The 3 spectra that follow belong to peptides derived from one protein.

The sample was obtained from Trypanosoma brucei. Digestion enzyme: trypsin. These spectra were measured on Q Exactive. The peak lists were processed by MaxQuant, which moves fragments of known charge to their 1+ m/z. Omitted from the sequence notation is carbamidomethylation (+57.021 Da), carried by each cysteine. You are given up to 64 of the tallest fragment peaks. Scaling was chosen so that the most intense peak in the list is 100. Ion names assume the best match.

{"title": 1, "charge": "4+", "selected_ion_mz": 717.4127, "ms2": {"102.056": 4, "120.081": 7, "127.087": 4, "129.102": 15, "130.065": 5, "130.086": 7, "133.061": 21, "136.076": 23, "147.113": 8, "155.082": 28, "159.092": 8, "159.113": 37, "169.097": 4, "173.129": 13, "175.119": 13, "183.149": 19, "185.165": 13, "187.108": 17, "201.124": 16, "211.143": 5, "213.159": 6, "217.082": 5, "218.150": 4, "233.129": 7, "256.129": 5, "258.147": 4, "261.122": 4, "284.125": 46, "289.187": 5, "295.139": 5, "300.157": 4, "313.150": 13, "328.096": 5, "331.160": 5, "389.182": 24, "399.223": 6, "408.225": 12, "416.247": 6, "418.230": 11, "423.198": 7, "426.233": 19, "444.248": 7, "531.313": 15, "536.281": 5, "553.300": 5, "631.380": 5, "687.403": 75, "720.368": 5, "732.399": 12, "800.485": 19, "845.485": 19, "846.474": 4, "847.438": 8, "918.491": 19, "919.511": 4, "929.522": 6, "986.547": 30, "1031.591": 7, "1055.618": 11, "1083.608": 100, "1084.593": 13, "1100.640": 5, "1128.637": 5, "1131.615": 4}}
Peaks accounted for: {"147.113": "y1+ +K", "218.150": "y2+ +A", "289.187": "y3+ +A", "418.230": "y4+ +E", "531.313": "y5+ +I", "687.403": "y7+ +GV", "800.485": "y8+ +L", "929.522": "y9+ +E", "986.547": "y10+ +G", "1083.608": "y11+ +P", "846.474": "y17++", "187.108": "b2+ +SV", "331.160": "b4+ +GS", "444.248": "b5+ +L", "129.102": "y1-H2O+", "130.086": "y1-NH3+", "201.124": "y2-NH3+", "169.097": "b2-H2O+", "313.150": "b4-H2O+", "426.233": "b5-H2O+", "159.113": "a2+", "416.247": "a5+", "127.087": "PG-CO internal", "155.082": "PG internal", "183.149": "LP-CO internal", "185.165": "LV-CO internal", "211.143": "LP internal", "213.159": "LV internal", "258.147": "GSL internal", "284.125": "PGE internal", "300.157": "GEL internal", "399.223": "GEVL internal", "423.198": "HGEV internal", "553.300": "PGELGV internal", "102.056": "immonium E"}
Candidates:
#1 SVGSLVSVPVIHGEVLPLPGELGVIEAAK, 99%

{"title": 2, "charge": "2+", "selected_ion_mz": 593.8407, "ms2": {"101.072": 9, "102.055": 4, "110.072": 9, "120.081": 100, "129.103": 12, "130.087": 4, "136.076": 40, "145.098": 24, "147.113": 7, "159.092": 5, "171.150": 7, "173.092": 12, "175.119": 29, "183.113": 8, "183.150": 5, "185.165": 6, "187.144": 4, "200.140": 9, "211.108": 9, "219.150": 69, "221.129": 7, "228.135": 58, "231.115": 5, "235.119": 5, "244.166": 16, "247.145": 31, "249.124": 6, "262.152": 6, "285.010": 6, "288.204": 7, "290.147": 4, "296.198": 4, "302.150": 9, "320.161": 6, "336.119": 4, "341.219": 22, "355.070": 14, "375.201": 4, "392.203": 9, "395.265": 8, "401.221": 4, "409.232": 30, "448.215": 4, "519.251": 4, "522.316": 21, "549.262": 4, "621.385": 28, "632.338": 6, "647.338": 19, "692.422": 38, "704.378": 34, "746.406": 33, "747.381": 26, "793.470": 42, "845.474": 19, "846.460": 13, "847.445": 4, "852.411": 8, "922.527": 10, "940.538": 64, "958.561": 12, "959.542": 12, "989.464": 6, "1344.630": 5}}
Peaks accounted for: {"175.119": "y1+ +R", "409.232": "y3+ +PH", "522.316": "y4+ +L", "621.385": "y5+ +V", "692.422": "y6+ +A", "793.470": "y7+ +T", "940.538": "y8+ +F", "247.145": "b2+ +FV", "392.203": "y3-NH3+", "922.527": "y8-H2O+", "219.150": "a2+", "145.098": "TA-CO internal", "173.092": "TA internal", "221.129": "FT-CO internal", "231.115": "FT-H2O internal", "235.119": "PH internal", "249.124": "FT internal", "302.150": "FTA-H2O internal", "320.161": "FTA internal", "110.072": "immonium H", "120.081": "immonium F"}
Candidates:
#1 FVFTAVLPHR, 99%

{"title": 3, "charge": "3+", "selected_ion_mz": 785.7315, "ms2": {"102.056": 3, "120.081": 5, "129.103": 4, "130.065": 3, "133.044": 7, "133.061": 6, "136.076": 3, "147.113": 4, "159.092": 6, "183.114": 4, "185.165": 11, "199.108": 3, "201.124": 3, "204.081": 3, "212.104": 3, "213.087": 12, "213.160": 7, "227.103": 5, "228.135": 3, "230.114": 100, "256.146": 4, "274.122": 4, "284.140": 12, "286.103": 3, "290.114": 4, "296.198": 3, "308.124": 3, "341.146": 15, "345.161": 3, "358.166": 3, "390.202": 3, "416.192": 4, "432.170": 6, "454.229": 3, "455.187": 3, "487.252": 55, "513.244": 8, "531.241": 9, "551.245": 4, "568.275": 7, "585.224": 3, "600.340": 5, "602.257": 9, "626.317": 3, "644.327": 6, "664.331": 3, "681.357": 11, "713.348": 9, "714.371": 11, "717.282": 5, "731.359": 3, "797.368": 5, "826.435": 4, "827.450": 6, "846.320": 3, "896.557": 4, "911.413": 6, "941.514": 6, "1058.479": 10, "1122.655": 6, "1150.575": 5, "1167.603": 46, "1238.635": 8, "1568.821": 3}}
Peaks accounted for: {"147.113": "y1+ +K", "390.202": "y3+ +NE", "487.252": "y4+ +P", "600.340": "y5+ +I", "714.371": "y6+ +N", "827.450": "y7+ +L", "941.514": "y8+ +N", "1167.603": "y10+ +PE", "1238.635": "y11+ +A", "432.170": "b4+", "531.241": "b5+ +V", "644.327": "b6+ +L", "731.359": "b7+ +S", "129.103": "y1-H2O+", "1150.575": "y10-NH3+", "286.103": "b3-H2O+", "626.317": "b6-H2O+", "713.348": "b7-H2O+", "826.435": "b8-H2O+", "341.146": "PEN internal", "345.161": "ICA internal", "454.229": "PENL internal", "568.275": "PENLN internal", "681.357": "PENLNI internal", "102.056": "immonium E", "133.044": "immonium C(cam)"}
Candidates:
#1 SSEQVLSIICAPENLNIPNEK, 99%

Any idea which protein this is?
Amidinotransferase (Tb04.2L9.440, Q581V1).

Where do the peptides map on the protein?
SSEQVLSIICAPENLNIPNEK (179-199), FVFTAVLPHR (201-210), SVGSLVSVPVIHGEVLPLPGELGVIEAAK (338-366).

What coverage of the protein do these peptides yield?
Out of 374 residues, 60; that is 16%.